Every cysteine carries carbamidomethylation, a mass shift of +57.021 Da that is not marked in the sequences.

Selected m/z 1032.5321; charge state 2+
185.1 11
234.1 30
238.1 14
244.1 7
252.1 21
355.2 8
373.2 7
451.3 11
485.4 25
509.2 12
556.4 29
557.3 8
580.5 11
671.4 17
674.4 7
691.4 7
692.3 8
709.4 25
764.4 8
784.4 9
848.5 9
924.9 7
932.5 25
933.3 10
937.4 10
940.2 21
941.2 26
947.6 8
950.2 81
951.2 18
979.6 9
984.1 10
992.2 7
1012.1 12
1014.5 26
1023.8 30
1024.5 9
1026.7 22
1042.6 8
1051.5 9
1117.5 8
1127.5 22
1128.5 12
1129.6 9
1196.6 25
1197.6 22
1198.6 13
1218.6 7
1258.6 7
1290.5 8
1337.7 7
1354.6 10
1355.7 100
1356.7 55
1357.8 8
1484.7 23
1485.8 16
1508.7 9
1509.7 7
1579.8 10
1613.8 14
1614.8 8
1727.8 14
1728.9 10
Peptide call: VTK(+8)NEEPSEEEIDAPK(+8)PK(+8)
Match probability: 99%
Alternatives: -
Modifications: a heavy SILAC label on K3, a heavy SILAC label on K16 and a heavy SILAC label on K18
Molecular formula: C69[13C]18H142N16[15N]6O34
Error: +0.6 ppm
Backbone bonds with an ion: 12 of 17
Species: Homo sapiens
Neutral mass: 2063.050 Da
Order not fixed by the main ion series: V1-T2, S8-E9, P15-K16, P17-K18
Labelled peaks: 234.1 (y2-H2O); 252.1 (y2); 451.3 (b4); 485.4 (y4); 556.4 (y5); 557.3 (y5 isotope); 580.5 (b5); 671.4 (y6); 691.4 (b6-H2O); 692.3 (b6-NH3); 709.4 (b6); 784.4 (y7); 932.5 (y16++); 1023.8 (precursor-H2O++); 1042.6 (y9); 1258.6 (y11); 1337.7 (y12-H2O); 1355.7 (y12); 1356.7 (y12 isotope); 1484.7 (y13); 1485.8 (y13 isotope); 1508.7 (b13); 1509.7 (b13 isotope); 1579.8 (b14); 1613.8 (y14); 1614.8 (y14 isotope); 1727.8 (y15); 1728.9 (y15 isotope)

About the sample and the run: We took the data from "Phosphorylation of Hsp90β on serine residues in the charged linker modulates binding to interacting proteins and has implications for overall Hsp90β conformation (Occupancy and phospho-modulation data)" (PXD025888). The biological material was derived from Homo sapiens. Mass spectrometer: Orbitrap Fusion. The fragment scans are low resolution (about ±0.5 m/z).